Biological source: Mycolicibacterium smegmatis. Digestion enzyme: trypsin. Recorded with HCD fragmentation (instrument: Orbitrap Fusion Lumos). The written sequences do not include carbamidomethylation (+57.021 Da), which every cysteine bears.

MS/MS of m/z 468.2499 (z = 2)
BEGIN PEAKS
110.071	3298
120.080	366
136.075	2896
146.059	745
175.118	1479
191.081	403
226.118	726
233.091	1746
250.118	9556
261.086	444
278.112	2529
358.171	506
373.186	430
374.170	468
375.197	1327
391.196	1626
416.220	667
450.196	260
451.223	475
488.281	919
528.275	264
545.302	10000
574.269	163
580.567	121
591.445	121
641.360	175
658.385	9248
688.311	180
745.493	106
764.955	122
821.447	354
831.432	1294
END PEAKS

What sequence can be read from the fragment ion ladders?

The neutral mass is 934.485 Da for the 2+ precursor at m/z 468.2499.

The y-ion series, read from the C-terminus, with a start of 19.018 (water plus a proton):
y1 175.118: +156.100 = R
y3 375.197: +200.079 = a gap that may be A + E (this step gives no order)
y4 488.281: +113.084 = L/I
y5 545.302: +57.021 = G
y6 658.385: +113.083 = L/I
y7 821.447: +163.062 = Y
Mass difference, last y ion to MH+: 114.05 = N

The b-ion series, read from the N-terminus, with a start of 1.007 (one proton):
b2 278.112: +277.105 = a gap that may be N + Y (this step gives no order)
b3 391.196: +113.084 = L/I

From these steps alone: NYLGL[200.079 Da]R. L is written for L/I.

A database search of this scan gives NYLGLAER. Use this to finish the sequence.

Gap 200.079 -> AE (200.080)
Whole peptide: calculated 934.487 Da, measured 934.485.

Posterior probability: 0.99
Peak annotations: 545.30 y5 | 250.12 a2 | 658.39 y6 | 136.08 imm Y | 278.11 b2 | 391.20 b3 | 175.12 y1 | 375.20 y3 | 488.28 y4 | 358.17 y3-NH3 | 374.17 b3-NH3 | 261.09 b2-NH3 | 373.19 b3-H2O | 821.45 y7 | 528.28 y5-NH3 | 641.36 y6-NH3